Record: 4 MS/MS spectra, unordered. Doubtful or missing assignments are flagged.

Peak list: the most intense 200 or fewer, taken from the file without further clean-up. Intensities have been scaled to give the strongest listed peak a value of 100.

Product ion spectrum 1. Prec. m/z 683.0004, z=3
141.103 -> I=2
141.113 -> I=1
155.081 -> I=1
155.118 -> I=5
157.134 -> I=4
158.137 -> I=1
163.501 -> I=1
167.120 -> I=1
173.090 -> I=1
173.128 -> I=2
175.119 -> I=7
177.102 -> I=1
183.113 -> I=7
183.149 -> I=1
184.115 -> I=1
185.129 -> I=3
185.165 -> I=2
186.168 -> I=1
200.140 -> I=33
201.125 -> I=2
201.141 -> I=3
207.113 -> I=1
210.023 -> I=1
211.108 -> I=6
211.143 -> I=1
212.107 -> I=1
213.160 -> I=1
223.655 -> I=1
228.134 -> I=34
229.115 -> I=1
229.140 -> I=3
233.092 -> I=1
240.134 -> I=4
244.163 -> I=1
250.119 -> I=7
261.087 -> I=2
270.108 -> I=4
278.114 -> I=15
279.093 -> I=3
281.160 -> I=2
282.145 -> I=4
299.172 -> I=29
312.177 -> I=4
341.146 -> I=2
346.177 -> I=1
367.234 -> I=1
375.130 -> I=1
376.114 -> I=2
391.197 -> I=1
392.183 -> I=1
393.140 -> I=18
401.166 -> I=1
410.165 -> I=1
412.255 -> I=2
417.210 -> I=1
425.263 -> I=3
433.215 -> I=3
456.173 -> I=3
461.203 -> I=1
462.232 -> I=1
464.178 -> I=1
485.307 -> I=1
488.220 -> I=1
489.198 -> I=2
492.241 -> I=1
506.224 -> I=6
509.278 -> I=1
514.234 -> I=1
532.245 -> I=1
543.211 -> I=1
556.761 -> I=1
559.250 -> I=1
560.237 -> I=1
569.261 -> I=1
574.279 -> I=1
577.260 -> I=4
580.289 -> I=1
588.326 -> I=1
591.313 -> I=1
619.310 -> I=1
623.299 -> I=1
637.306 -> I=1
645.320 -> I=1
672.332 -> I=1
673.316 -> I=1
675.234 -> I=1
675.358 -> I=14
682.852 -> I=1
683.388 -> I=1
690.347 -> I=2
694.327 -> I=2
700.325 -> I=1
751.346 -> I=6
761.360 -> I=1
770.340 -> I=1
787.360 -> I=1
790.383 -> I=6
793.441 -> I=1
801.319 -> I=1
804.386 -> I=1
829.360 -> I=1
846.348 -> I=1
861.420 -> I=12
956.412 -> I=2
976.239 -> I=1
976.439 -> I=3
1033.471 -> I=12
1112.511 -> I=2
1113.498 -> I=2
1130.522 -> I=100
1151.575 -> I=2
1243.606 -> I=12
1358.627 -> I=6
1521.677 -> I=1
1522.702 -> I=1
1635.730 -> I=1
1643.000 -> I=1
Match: NLAINYDLPGDADSYLHR (secure)
Modifications: none
Share of listed intensity explained: 81%
Neutral mass: 2045.979 Da
Termini: one end was not made by the enzyme
Annotated peaks: 155.08 = int. PG | 157.13 = int. LA-CO | 158.14 = int. LA-CO iso1 | 175.12 = y1 | 183.15 = int. LP-CO | 185.13 = int. LA | 200.14 = a2 | 201.14 = a2 iso1 | 211.11 = b2-NH3 | 211.14 = int. LP | 228.13 = b2 | 229.14 = b2 iso1 | 250.12 = int. NY-CO | 270.11 = int. PGD | 278.11 = int. NY | 281.16 = b3-H2O | 282.15 = b3-NH3 | 299.17 = b3 | 312.18 = y2 | 341.15 = int. PGDA | 391.20 = int. INY | 392.18 = int. YDL | 393.14 = int. NYD | 412.26 = b4 | 425.26 = y3 | 456.17 = int. PGDAD | 462.23 = int. AINY | 506.22 = int. INYD | 556.76 = y10-H2O^2 | 588.33 = y4 | 672.33 = b6-NH3 | 675.36 = y5 | 787.36 = b7-NH3 | 790.38 = y6 | 804.39 = b7 | 861.42 = y7 | 976.44 = y8 | 1033.47 = y9 | 1112.51 = y10-H2O | 1113.50 = y10-NH3 | 1130.52 = y10 | 1243.61 = y11 | 1358.63 = y12 | 1635.73 = y14

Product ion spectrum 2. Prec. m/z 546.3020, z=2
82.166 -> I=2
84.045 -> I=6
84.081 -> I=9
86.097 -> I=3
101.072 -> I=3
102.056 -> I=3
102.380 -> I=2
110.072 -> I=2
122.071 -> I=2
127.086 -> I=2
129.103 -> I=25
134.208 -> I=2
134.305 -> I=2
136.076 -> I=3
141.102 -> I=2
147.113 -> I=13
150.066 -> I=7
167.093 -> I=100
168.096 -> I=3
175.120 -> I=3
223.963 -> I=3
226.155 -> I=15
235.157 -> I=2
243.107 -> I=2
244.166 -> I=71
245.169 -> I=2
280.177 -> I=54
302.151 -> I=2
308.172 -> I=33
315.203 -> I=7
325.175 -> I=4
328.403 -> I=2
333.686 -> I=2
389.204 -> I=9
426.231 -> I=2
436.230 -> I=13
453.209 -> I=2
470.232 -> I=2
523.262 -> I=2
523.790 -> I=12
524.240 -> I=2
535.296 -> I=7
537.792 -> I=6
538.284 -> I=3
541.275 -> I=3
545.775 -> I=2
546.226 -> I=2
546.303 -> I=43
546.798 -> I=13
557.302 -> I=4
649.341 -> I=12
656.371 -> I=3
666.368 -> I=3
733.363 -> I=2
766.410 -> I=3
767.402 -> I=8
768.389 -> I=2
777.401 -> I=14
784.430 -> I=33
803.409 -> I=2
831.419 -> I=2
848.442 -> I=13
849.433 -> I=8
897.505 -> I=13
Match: (cam)-HIQVNQAPK (uncertain) / H(cam)IQVNQAPK (outside chance)
Same sequence; the site is what is uncertain.
Neutral mass: 1090.589 Da
Annotated peaks, taking the likeliest candidate: 84.05 = Imm-Q-NH3 | 84.08 = Imm-K-NH3 | 86.10 = Imm-L/I | 101.07 = Imm-Q | 110.07 = Imm-H | 129.10 = y1-H2O | 147.11 = y1 | 167.09 = a1 | 168.10 = a1 iso1 | 226.16 = y2-H2O | 243.11 = int. NQ | 244.17 = y2 | 245.17 = y2 iso1 | 280.18 = a2 | 308.17 = b2 | 315.20 = y3 | 325.18 = b5^2 | 389.20 = b6^2 | 426.23 = y4-NH3 | 436.23 = b3 | 535.30 = b4 | 537.79 = prec-NH3^2 | 546.30 = prec^2 | 557.30 = y5 | 649.34 = b5 | 656.37 = y6 | 767.40 = y7-NH3 | 777.40 = b6 | 784.43 = y7 | 831.42 = b7-NH3 | 848.44 = b7

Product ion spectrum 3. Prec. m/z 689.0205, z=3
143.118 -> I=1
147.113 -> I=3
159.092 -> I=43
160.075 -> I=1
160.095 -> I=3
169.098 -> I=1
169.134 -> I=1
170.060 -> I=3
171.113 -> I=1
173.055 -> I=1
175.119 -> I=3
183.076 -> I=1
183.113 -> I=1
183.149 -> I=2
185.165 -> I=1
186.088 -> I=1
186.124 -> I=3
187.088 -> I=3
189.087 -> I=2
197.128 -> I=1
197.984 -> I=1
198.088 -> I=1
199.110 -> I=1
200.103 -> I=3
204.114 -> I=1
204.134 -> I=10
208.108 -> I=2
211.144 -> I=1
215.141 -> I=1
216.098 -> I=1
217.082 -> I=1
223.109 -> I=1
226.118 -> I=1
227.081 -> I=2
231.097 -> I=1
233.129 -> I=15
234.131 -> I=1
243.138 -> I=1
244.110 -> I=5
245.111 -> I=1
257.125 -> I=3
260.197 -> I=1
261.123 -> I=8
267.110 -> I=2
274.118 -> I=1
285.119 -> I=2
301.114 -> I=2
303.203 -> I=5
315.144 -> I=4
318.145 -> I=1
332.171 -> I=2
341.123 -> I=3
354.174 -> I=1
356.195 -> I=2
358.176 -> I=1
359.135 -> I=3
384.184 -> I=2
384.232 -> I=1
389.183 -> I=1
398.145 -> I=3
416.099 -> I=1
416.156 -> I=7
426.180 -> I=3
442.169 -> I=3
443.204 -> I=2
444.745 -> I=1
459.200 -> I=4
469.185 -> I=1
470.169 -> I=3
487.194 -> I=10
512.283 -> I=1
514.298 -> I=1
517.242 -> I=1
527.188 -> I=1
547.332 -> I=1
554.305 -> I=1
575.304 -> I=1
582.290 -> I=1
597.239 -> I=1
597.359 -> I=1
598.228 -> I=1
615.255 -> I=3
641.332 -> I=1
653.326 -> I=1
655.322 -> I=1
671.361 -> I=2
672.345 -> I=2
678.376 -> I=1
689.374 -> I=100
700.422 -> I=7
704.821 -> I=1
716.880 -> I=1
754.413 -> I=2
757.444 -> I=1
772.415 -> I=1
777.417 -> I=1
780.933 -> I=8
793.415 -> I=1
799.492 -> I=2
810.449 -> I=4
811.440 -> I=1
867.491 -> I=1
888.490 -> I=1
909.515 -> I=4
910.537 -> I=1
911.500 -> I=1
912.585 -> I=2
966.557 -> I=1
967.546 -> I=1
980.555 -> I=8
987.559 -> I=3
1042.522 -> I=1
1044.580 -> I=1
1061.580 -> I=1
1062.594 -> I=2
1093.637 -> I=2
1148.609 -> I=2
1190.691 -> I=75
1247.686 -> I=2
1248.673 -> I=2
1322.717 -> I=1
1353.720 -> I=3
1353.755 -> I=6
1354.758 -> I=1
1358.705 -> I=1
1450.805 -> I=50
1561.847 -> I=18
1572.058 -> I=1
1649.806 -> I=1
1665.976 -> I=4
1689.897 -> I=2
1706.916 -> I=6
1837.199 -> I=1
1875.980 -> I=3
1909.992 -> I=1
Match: GDWGAQPYPLAVGHEIVGKA (secure)
Modifications: none
Share of listed intensity explained: 59%
Neutral mass: 2064.040 Da
Termini: one end was not made by the enzyme
Annotated peaks: 143.12 = int. AV-CO | 159.09 = Imm-W | 160.10 = Imm-W iso1 | 171.11 = int. AV | 173.06 = b2 | 183.15 = int. PL-CO | 186.12 = int. GK | 200.10 = int. AQ | 211.14 = int. PL | 226.12 = int. QP | 233.13 = int. PY-CO | 234.13 = int. PY-CO iso1 | 244.11 = int. WG | 245.11 = int. WG iso1 | 257.13 = int. GAQ | 261.12 = int. PY | 267.11 = int. HE | 315.14 = int. WGA | 341.12 = b3-H2O | 358.18 = int. PYP | 359.14 = b3 | 389.18 = int. QPY | 398.15 = b4-H2O | 416.16 = b4 | 443.20 = int. WGAQ | 459.20 = a5 | 469.19 = b5-H2O | 487.19 = b5 | 597.24 = b6-H2O | 598.23 = b6-NH3 | 615.26 = b6 | 780.93 = y15-H2O^2 | 793.42 = y8-NH3 | 810.45 = y8 | 909.52 = y9 | 980.56 = y10 | 1093.64 = y11 | 1190.69 = y12 | 1353.76 = y13 | 1354.76 = y13 iso1 | 1450.81 = y14 | 1561.85 = y15-NH3 | 1689.90 = y17-NH3 | 1706.92 = y17 | 1875.98 = y18-NH3

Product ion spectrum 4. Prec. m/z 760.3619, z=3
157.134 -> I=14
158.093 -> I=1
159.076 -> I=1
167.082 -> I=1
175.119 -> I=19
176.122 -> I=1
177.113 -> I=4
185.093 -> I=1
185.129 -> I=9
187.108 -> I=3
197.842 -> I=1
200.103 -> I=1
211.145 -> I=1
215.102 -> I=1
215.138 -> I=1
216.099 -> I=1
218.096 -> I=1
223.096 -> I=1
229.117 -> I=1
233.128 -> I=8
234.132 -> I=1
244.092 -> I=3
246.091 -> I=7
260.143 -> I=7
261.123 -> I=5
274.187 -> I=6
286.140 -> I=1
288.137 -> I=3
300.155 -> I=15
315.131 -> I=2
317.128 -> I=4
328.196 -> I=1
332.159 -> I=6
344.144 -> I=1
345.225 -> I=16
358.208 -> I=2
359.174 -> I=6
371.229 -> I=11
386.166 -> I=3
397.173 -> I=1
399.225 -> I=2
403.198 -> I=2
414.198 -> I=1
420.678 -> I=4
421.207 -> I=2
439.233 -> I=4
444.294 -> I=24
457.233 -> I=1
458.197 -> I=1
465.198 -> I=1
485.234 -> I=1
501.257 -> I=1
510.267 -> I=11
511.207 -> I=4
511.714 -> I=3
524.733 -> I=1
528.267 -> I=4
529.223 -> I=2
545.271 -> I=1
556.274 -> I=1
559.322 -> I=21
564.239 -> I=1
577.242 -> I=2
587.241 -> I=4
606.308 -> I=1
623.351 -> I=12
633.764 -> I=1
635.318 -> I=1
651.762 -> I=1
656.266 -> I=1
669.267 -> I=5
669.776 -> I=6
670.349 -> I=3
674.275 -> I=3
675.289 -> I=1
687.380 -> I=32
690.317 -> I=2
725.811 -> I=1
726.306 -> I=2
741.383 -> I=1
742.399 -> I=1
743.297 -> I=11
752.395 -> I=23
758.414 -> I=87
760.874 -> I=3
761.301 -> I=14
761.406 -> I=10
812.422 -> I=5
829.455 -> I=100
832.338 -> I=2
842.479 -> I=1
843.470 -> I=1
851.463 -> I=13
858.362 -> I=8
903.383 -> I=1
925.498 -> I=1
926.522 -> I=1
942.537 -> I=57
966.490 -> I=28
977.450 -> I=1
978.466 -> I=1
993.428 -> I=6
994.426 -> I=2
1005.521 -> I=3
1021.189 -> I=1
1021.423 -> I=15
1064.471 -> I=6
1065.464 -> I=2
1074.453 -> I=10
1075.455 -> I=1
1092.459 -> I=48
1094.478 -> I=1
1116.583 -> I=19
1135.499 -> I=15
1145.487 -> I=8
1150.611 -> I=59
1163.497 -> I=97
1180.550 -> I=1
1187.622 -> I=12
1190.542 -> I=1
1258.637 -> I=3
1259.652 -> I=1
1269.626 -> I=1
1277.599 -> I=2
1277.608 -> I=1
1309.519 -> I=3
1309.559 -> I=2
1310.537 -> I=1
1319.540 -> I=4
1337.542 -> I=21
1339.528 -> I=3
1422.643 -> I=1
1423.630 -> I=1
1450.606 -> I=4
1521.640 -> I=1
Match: none found
Neutral mass: 2278.064 Da

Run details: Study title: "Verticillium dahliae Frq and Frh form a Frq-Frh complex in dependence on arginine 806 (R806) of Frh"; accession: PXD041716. Origin (species): Verticillium dahliae JR2. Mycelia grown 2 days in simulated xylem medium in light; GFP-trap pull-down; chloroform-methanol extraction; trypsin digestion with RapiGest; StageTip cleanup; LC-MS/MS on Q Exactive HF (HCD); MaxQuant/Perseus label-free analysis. The peptides come from proteins digested with trypsin. Recorded on Q Exactive HF. Charge deconvolution was applied to those fragments whose charge was readable.